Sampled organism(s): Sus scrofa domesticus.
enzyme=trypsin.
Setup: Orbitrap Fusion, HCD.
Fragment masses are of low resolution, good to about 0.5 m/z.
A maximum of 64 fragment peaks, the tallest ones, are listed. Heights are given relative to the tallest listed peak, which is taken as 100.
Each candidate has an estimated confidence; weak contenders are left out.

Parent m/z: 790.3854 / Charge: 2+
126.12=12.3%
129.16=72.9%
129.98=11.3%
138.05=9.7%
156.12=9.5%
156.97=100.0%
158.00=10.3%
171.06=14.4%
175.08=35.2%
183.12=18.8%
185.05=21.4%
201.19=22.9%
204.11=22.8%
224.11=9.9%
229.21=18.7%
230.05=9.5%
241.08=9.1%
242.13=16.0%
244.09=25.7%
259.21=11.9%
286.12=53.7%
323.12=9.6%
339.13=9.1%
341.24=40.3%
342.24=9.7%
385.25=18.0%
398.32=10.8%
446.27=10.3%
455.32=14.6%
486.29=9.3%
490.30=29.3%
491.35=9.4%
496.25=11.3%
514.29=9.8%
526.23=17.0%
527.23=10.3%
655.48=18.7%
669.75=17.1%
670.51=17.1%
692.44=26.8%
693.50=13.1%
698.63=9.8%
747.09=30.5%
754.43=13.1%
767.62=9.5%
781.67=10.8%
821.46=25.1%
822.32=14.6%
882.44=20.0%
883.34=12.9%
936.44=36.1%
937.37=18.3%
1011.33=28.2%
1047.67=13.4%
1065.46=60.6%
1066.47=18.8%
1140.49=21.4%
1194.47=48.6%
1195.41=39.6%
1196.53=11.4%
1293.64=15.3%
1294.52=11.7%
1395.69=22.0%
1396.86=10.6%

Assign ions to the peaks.
129.16 (y1-H2O); 156.97 (a2); 185.05 (b2); 224.11 (b3-H2O); 242.13 (b3); 244.09 (y2); 323.12 (y3-H2O); 339.13 (b4); 341.24 (y3); 398.32 (y4); 455.32 (y5); 526.23 (y6); 669.75 (y13^2); 747.09 (y15^2); 754.43 (y8); 882.44 (y9); 883.34 (y9 13C); 1140.49 (y11); 1395.69 (y14); 1396.86 (y14 13C)

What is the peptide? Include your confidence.
SPGPTEEQVEAGGPPK
Confidence: almost certain, 99%

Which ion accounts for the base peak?
The ion a2 gives the peak at m/z 156.97; it corresponds to the first 2 residues (SP), charge 1+, minus CO.